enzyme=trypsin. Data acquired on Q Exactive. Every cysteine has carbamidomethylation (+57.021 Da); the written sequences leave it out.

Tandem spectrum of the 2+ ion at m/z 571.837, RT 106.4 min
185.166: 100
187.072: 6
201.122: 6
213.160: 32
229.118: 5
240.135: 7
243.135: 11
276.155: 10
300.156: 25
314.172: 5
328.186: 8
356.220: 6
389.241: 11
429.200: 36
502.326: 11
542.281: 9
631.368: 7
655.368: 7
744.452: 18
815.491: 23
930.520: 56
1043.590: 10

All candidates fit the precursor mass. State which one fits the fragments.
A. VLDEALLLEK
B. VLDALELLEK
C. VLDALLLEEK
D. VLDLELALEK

Result: B, VLDALELLEK. b and y ions with a match: 8 for A, 10 for B, 8 for C and 7 for D.

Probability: 0.99
Identified fragments: 185.166: a2+ | 930.520: y8+ | 429.200: internal DALE | 213.160: b2+ | 300.156: internal LDA | 815.491: y7+ | 744.452: y6+ | 243.135: internal LE | 389.241: y3+ | 502.326: y4+ | 1043.590: y9+ | 276.155: y2+ | 328.186: b3+ | 631.368: y5+ | 356.220: internal LEL | 201.122: internal LD-CO | 187.072: internal DA | 314.172: internal ALE | 229.118: internal LD